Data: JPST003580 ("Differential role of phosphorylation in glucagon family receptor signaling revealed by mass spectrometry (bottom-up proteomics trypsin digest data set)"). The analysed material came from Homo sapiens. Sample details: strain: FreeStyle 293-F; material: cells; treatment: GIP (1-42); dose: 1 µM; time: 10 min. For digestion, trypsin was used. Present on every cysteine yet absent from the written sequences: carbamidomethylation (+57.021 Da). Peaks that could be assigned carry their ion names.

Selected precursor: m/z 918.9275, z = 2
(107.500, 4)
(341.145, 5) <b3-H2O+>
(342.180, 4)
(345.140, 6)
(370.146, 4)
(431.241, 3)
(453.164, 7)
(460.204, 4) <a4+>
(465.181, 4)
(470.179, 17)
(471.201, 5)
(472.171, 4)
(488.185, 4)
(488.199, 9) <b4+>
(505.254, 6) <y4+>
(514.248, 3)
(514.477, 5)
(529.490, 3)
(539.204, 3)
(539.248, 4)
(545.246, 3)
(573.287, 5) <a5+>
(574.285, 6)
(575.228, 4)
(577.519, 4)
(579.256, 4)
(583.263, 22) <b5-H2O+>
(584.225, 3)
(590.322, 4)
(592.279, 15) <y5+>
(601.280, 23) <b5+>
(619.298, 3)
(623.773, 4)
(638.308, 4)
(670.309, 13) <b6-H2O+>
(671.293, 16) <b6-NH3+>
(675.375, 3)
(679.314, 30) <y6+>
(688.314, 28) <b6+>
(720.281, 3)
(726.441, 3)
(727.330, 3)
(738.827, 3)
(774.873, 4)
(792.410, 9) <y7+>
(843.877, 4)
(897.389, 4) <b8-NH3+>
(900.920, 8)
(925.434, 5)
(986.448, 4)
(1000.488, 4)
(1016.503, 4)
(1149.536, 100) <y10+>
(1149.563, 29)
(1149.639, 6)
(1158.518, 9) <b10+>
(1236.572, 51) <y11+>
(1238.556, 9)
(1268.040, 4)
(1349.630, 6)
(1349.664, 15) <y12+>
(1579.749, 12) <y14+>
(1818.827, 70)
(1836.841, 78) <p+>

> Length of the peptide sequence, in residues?
Number of residues: 16.

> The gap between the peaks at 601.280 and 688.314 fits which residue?
The step is 87.034; serine (S) has residue mass 87.032 and matches it.

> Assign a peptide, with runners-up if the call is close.
QETELSPEMISSGSWR, very high, 99%

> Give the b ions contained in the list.
b4, b5, b6 and b10.

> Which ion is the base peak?
The peak at m/z 1149.536 comes from y10+, that is, the last 10 residues (PEMISSGSWR), charge 1+.